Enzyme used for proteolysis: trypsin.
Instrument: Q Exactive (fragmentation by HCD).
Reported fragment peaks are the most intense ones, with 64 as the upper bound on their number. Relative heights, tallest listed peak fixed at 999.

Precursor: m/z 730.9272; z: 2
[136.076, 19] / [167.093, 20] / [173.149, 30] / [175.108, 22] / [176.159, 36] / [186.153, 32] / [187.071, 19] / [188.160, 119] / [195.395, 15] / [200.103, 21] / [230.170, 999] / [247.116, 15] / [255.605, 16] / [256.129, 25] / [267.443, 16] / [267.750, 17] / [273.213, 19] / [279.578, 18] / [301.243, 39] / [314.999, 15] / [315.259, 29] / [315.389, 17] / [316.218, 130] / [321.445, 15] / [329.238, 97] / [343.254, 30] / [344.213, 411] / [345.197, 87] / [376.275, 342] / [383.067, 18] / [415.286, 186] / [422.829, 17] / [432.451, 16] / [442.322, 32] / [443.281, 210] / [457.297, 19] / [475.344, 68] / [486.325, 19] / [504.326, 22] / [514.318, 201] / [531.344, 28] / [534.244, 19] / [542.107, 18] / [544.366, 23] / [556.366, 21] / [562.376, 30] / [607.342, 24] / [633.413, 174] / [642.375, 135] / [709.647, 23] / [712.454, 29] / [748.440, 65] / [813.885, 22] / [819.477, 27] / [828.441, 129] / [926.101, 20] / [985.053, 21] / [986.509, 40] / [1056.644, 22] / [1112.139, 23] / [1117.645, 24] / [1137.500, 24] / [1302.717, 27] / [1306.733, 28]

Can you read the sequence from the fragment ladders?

A precursor at m/z 730.9272 with charge 2+ means a neutral mass of 1459.840 Da.

The y series goes from the C-terminus, and its starting value is water plus a proton (19.018):
y1 376.275: +357.257 = K(+229.16)
y2 475.344: +99.069 = V
y3 562.376: +87.032 = S
y4 633.413: +71.037 = A
y5 748.440: +115.027 = D
y6 819.477: +71.037 = A
y? 1117.645: +298.168 = a gap of unknown composition
Subtracting the last y ion from MH+: 343.20 = N with the terminal +229.16

b-ion series, N-terminus onward, starting at 1.007 (a proton):
b1 344.213: +343.206 = N with the terminal +229.16
b2 443.281: +99.068 = V
b3 514.318: +71.037 = A
b4 642.375: +128.057 = Q
b? 828.441: +186.066 = a mass that would fit W, or A + D, or E + G
b? 986.509: +158.068 = a mass that would fit A + S, or G + T
Delta mass, final b ion to full peptide (MH+ minus water): 456.33 = a mass that would fit K(+229.16) + V

[+229.1629]-NVAQADASVK[+229.1629], calculated mass 1459.840 Da, is the peptide that was matched.

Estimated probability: 0.99
Fragment assignments:
187.071	int AD
200.103	int AQ
230.170	cleaved tag
316.218	a1
344.213	b1
376.275	y1
415.286	a2
443.281	b2
475.344	y2
486.325	a3
514.318	b3
544.366	y3-H2O
562.376	y3
633.413	y4
642.375	b4
748.440	y5
819.477	y6
828.441	b6
986.509	b8
1117.645	y9